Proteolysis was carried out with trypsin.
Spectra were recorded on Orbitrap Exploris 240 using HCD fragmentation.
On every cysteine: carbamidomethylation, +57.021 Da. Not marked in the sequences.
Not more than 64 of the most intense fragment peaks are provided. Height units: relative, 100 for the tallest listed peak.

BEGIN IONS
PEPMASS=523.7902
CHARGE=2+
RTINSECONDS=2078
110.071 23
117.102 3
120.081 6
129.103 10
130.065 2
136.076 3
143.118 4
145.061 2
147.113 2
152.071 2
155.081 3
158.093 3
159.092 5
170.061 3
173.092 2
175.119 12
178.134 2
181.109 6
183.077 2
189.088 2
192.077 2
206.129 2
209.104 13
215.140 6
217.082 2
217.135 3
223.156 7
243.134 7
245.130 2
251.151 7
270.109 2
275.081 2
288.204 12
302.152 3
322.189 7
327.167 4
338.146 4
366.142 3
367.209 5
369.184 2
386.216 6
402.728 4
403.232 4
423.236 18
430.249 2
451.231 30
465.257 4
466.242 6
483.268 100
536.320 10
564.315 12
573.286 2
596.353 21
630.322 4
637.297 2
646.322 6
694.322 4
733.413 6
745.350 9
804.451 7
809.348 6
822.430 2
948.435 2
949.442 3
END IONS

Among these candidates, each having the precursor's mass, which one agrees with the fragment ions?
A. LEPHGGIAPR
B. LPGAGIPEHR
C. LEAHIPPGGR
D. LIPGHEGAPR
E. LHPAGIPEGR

LEAHIPPGGR, labeled C. Compare the matched b and y ions: 4 for A, 1 for B, 11 for C, 1 for D and 2 for E.

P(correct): 99%
Interpreted peaks: 175.119: y1 +R, 386.216: y4 +PGG, 483.268: y5 +P, 596.353: y6 +I, 733.413: y7 +H, 367.209: y7²⁺, 804.451: y8 +A, 402.728: y8²⁺, 243.134: b2 +LE, 451.231: b4 +AH, 564.315: b5 +I, 158.093: y1-NH3, 466.242: y5-NH3, 215.140: a2, 423.236: a4, 536.320: a5, 155.081: PG internal, 181.109: AH-CO internal, 209.104: AH internal, 223.156: HI-CO internal, 251.151: HI internal, 322.189: AHI internal, 338.146: EAH internal, 110.071: imm. H